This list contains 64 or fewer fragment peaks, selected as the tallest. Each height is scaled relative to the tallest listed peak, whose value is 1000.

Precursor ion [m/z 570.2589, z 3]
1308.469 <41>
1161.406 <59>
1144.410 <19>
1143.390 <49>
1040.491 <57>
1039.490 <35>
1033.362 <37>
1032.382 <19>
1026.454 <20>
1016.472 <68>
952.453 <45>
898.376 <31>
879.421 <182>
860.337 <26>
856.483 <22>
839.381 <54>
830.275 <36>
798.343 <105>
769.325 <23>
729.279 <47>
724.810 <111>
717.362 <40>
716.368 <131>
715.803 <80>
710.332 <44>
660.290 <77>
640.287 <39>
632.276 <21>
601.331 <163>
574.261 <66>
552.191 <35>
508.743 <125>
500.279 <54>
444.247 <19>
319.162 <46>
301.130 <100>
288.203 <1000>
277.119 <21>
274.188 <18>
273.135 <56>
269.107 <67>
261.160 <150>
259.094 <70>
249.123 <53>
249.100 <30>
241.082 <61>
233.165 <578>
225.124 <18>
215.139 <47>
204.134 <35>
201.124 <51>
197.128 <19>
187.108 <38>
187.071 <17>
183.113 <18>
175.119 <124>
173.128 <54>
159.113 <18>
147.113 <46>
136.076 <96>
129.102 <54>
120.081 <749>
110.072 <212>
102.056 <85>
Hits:
1. LFEGN[Deamidated]MHYDTPDIR | 99%
Mods: deamidation on N5
Calculated monoisotopic mass: 1707.7563 Da
Bonds covered: 10 of 13
Taxon: Homo sapiens
Residues whose order the peaks leave open: G4-N5, Y8-D9, P11-D12
Ion assignments: 102.056 is E immonium, 110.072 is H immonium, 120.081 is F immonium, 136.076 is Y immonium, 175.119 is y(1), 187.071 is internal EG, 233.165 is a(2), 249.123 is internal FE-CO, 261.160 is b(2), 269.107 is internal MH, 273.135 is internal HY-CO, 277.119 is internal FE, 288.203 is y(2), 301.130 is internal HY, 500.279 is y(4), 508.743 is y(8)++, 574.261 is y(9)++, 601.331 is y(5), 660.290 is y(11)++, 715.803 is y(12)-H2O++, 724.810 is y(12)++, 798.343 is y(13)++, 879.421 is y(7), 1016.472 is y(8)

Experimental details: Sample: Homo sapiens. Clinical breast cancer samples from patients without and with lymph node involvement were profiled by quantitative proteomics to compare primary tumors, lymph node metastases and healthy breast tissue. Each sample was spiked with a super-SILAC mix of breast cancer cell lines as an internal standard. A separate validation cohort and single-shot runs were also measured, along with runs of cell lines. Conditions of this sample: material: cell line. Protein cleavage by trypsin. MS/MS fragmentation: HCD.